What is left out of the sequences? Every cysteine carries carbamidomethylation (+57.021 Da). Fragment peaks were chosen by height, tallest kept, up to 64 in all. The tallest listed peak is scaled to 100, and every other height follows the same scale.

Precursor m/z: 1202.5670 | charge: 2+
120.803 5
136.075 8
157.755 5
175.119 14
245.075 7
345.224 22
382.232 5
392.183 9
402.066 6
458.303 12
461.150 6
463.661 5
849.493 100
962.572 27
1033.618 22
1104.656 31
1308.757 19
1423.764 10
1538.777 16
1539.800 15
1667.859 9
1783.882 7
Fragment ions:
* 175.12 = y1
* 345.22 = y3
* 458.30 = y4
* 849.49 = y7
* 962.57 = y8
* 1033.62 = y9
* 1104.66 = y10
* 1308.76 = y12
* 1423.76 = y13
* 1538.78 = y14
* 1667.86 = y15
* 392.18 = b3
* 245.08 = internal DE
* 461.15 = internal DETD
* 136.08 = immonium Y
Candidate sequences:
1. YLDETDEDDGFAALPFFIAVR - near certain, 99%
Matched intensity: 86% | Bonds covered: 12 of 20 | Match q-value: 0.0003 | Neutral mass: 2403.119 Da | Order not shown by the fragments: Y1-D3, E4-D6, G10-F11, P15-F17, A19-V20

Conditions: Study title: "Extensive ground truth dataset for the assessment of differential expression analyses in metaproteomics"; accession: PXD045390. Digestion enzyme: trypsin. Data were collected with HCD fragmentation on Orbitrap Exploris 480.